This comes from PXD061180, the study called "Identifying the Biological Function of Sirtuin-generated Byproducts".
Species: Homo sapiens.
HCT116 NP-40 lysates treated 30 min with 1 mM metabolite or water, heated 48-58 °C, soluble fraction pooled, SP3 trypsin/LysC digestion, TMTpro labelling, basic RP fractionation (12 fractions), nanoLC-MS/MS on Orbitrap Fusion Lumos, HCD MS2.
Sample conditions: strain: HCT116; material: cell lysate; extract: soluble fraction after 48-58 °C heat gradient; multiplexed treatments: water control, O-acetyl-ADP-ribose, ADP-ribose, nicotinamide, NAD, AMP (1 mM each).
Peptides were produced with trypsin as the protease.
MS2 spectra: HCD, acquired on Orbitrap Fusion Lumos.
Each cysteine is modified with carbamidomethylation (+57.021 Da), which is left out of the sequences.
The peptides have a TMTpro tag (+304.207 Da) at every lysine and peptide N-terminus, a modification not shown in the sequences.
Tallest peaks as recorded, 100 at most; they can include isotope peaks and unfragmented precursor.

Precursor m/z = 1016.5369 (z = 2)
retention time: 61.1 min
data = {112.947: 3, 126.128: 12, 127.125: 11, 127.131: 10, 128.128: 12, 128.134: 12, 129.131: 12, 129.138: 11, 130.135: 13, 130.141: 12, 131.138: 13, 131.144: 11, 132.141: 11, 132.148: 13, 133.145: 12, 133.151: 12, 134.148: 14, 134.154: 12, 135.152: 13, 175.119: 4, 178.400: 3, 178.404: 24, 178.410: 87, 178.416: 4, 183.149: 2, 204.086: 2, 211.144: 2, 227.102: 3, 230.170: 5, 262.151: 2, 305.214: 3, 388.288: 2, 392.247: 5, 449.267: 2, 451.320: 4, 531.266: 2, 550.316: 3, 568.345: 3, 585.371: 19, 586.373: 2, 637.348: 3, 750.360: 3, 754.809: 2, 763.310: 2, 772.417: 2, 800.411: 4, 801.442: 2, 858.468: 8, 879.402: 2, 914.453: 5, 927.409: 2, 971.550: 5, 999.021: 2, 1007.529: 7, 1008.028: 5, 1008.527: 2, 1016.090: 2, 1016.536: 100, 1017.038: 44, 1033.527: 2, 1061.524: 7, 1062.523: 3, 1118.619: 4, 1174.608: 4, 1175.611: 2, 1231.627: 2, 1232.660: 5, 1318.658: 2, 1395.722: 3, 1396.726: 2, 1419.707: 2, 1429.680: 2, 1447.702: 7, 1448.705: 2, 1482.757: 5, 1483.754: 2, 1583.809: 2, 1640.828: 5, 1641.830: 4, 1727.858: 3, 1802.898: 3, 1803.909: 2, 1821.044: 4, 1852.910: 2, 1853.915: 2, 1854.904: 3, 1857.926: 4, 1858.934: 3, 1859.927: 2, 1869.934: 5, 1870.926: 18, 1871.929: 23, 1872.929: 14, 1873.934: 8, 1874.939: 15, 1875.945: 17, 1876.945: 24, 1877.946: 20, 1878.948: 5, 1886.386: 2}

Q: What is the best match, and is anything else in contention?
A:
1. SGTSYNFLGSEPIISR 99%

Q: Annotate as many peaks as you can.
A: 126.128 -> reporter ion, 127.125 -> reporter ion, 127.131 -> reporter ion, 128.128 -> reporter ion, 128.134 -> reporter ion, 129.131 -> reporter ion, 129.138 -> reporter ion, 130.135 -> reporter ion, 130.141 -> reporter ion, 131.138 -> reporter ion, 131.144 -> reporter ion, 132.141 -> reporter ion, 132.148 -> reporter ion, 133.145 -> reporter ion, 133.151 -> reporter ion, 134.148 -> reporter ion, 134.154 -> reporter ion, 135.152 -> reporter ion, 175.119 -> y1, 262.151 -> y2, 305.214 -> tag ion, 392.247 -> b1, 449.267 -> b2, 550.316 -> b3, 568.345 -> y5-NH3, 585.371 -> y5, 586.373 -> y5 iso1, 637.348 -> b4, 772.417 -> a5, 800.411 -> b5, 801.442 -> y7, 858.468 -> y8, 914.453 -> b6, 971.550 -> y9, 1007.529 -> precursor-H2O^2, 1008.028 -> precursor-H2O^2 iso1, 1008.527 -> precursor-H2O^2 iso2, 1016.536 -> precursor^2, 1017.038 -> precursor^2 iso1, 1033.527 -> a7, 1061.524 -> b7, 1062.523 -> b7 iso1, 1118.619 -> y10, 1174.608 -> b8, 1175.611 -> b8 iso1, 1231.627 -> b9, 1232.660 -> y11, 1318.658 -> b10, 1395.722 -> y12, 1396.726 -> y12 iso1, 1419.707 -> a11, 1429.680 -> b11-H2O, 1447.702 -> b11, 1448.705 -> b11 iso1, 1482.757 -> y13, 1483.754 -> y13 iso1, 1583.809 -> y14, 1640.828 -> y15, 1641.830 -> y15 iso1

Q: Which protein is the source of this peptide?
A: Semaphorin-4D (SEMA4D, Q92854), residues 175 to 190.

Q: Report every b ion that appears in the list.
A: b1, b2, b3, b4, b5, b6, b7, b8, b9, b10 and b11.